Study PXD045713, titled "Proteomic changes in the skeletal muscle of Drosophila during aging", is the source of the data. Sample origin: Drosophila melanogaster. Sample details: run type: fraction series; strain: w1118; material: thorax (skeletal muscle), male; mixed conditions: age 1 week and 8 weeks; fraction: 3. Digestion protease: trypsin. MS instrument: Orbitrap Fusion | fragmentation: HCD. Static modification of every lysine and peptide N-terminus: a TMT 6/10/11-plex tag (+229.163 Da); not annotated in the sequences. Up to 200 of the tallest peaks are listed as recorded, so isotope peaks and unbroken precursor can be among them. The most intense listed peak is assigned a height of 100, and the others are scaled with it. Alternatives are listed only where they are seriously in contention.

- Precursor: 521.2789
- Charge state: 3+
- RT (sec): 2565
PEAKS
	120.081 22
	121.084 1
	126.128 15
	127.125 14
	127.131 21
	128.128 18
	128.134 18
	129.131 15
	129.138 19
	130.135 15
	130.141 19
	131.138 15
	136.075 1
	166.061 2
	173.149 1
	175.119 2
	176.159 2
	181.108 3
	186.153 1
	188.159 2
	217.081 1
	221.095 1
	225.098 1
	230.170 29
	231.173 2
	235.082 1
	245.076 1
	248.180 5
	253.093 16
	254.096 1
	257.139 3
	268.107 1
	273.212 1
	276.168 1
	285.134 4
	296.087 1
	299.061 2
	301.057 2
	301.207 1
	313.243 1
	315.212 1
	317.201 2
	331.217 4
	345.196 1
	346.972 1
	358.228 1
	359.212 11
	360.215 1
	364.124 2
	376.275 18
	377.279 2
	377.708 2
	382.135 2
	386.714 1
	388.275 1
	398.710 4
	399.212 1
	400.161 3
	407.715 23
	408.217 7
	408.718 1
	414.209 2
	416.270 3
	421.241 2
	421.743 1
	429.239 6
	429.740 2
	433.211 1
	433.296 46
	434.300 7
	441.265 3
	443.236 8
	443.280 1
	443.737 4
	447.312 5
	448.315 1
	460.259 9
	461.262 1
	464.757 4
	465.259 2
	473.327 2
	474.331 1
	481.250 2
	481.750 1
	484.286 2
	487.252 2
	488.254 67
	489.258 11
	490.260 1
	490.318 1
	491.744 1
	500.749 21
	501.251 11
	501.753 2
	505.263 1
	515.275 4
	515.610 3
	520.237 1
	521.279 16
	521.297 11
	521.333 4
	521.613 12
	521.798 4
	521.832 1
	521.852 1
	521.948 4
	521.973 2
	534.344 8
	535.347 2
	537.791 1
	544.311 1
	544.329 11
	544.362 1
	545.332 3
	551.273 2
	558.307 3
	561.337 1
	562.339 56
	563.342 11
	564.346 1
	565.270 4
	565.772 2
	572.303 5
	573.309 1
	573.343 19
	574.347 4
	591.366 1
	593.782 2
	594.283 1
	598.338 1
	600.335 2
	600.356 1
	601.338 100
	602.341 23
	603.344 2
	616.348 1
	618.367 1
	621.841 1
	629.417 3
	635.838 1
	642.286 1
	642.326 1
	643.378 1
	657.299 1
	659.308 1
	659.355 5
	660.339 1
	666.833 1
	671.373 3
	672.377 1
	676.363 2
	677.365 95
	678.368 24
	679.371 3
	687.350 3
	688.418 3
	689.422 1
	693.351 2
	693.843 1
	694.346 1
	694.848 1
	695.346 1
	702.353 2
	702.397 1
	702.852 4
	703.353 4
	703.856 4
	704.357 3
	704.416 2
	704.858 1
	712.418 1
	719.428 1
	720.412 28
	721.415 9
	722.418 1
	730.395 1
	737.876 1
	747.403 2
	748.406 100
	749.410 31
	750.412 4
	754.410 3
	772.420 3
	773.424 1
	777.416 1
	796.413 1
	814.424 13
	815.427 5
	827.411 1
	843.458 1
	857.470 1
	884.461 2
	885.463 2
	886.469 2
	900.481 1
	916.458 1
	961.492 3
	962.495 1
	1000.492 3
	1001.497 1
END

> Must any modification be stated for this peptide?
No, there is none to report.

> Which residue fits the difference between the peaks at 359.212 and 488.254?
For a gap of 129.042, the match is glutamate (E), with residue mass 129.043.

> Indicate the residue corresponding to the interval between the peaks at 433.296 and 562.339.
Spacing 129.043 -> glutamate (E), residue mass 129.043.

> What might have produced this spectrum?
EELFHDEGK (prob. 99%)

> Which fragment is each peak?
120.081 imm(F), 121.084 imm(F) iso1, 126.128 tag reporter, 127.125 tag reporter, 127.131 tag reporter, 128.128 tag reporter, 128.134 tag reporter, 129.131 tag reporter, 129.138 tag reporter, 130.135 tag reporter, 130.141 tag reporter, 131.138 tag reporter, 217.081 internal DE-CO, 225.098 internal HD-CO, 230.170 intact tag, 231.173 intact tag iso1, 245.076 internal DE, 253.093 internal HD, 254.096 internal HD iso1, 257.139 internal FH-CO, 285.134 internal FH, 331.217 a1, 359.212 b1, 360.215 b1 iso1, 364.124 internal HDE-H2O, 376.275 y1, 377.279 y1 iso1, 382.135 internal HDE, 398.710 y5-H2O++, 399.212 y5-H2O++ iso1, 400.161 internal FHD, 407.715 y5++, 408.217 y5++ iso1, 408.718 y5++ iso2, 416.270 y2-NH3, 433.296 y2, 434.300 y2 iso1, 443.236 b5++, 443.737 b5++ iso1, 460.259 a2, 461.262 a2 iso1, 481.250 y6++, 481.750 y6++ iso1, 488.254 b2, 489.258 b2 iso1, 490.260 b2 iso2, 491.744 b6-H2O++, 500.749 b6++, 501.251 b6++ iso1, 501.753 b6++ iso2, 515.275 precursor-H2O+++, 515.610 precursor-H2O+++ iso1, 521.279 precursor+++, 521.613 precursor+++ iso1, 537.791 y7++, 544.329 y3-H2O, 545.332 y3-H2O iso1, 562.339 y3, 563.342 y3 iso1, 564.346 y3 iso2, 565.270 b7++, 565.772 b7++ iso1, 573.343 a3, 574.347 a3 iso1, 593.782 b8++, 594.283 b8++ iso1, 601.338 b3, 602.341 b3 iso1, 603.344 b3 iso2, 659.355 y4-H2O, 660.339 y4-NH3, 677.365 y4, 678.368 y4 iso1, 679.371 y4 iso2, 720.412 a4, 721.415 a4 iso1, 722.418 a4 iso2, 730.395 b4-H2O, 748.406 b4, 749.410 b4 iso1, 750.412 b4 iso2, 796.413 y5-H2O, 814.424 y5, 815.427 y5 iso1, 857.470 a5, 885.463 b5, 886.469 b5 iso1, 961.492 y6, 962.495 y6 iso1, 1000.492 b6, 1001.497 b6 iso1

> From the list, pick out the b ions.
b1, b2, b3, b4, b5, b6, b7 and b8.

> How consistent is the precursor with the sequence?
The mass error is -2.6 ppm, as the calculated m/z is 521.2803.

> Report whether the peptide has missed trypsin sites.
No.